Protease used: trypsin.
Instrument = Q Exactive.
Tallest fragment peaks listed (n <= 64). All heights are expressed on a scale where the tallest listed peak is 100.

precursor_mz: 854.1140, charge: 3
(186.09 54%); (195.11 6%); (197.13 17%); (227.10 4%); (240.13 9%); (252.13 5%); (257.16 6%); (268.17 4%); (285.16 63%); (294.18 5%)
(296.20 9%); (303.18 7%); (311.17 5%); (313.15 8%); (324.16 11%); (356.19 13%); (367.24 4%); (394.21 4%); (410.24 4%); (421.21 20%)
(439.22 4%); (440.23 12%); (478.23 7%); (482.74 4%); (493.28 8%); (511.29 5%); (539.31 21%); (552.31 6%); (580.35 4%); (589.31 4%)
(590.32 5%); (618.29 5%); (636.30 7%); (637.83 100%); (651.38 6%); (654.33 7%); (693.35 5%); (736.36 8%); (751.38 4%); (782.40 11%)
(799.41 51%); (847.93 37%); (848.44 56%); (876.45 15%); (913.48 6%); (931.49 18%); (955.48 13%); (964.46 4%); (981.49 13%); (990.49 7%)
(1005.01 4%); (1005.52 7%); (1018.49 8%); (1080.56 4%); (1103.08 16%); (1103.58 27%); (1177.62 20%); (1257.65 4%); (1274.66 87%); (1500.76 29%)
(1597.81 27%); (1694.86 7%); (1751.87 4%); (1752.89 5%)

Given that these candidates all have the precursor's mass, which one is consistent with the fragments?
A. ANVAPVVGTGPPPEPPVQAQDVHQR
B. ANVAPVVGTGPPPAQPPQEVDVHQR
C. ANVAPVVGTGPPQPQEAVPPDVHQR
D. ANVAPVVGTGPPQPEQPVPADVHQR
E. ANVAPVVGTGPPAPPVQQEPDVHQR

A. Matched b and y ions by option: 26 for A, 19 for B, 21 for C, 19 for D and 20 for E.

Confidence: 99%
Peak assignments: y11²⁺ = 637.83 | y11 = 1274.66 | b3 = 285.16 | p-NH3³⁺ = 848.44 | b2 = 186.09 | y14²⁺ = 799.41 | y15²⁺ = 847.93 | y13 = 1500.76 | y21²⁺+i = 1103.58 | y14 = 1597.81 | y4 = 539.31 | y10 = 1177.62 | internal PPPE = 421.21 | internal PV = 197.13 | y21²⁺ = 1103.08 | y16²⁺ = 876.45 | y8 = 981.49 | b4 = 356.19 | y18²⁺ = 955.48 | y3 = 440.23 | y6 = 782.40 | internal PPE = 324.16 | internal PVV = 296.20 | internal GTGP = 313.15 | internal PPVQA = 493.28 | y5 = 654.33 | y15 = 1694.86 | y19²⁺+i = 1005.52 | y2 = 303.18 | b6 = 552.31 | a3 = 257.16 | internal PP = 195.11 | b7 = 651.38 | internal PPV = 294.18 | internal PVVGTG = 511.29 | internal GPP = 252.13 | y16+i = 1752.89 | y12-H2O²⁺ = 693.35 | internal VAP = 268.17 | internal VAPV = 367.24 | y8-NH3 = 964.46 | y9 = 1080.56 | y16 = 1751.87 | y19²⁺ = 1005.01 | internal PE = 227.10 | y8-NH3²⁺ = 482.74 | y10²⁺ = 589.31